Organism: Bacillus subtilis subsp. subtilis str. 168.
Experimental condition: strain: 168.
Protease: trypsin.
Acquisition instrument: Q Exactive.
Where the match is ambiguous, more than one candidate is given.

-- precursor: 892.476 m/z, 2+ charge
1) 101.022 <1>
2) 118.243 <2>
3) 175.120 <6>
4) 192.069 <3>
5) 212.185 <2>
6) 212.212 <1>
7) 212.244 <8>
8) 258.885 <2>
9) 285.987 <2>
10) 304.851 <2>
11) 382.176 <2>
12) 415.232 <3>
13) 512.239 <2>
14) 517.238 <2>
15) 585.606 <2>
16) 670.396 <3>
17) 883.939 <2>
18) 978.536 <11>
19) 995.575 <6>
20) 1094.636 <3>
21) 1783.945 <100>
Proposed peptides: {"VGGANYQVPVEVRPE(me)R": "tentative, 40%"}
Ion assignments: {"y1+ +R": 175.120, "y3+ +PE(me)": 415.232, "y5+ +VR": 670.396, "y8+ +PVE": 995.575, "y9+ +V": 1094.636, "y8-NH3+": 978.536, "b5-NH3+": 382.176, "parent+": 1783.945}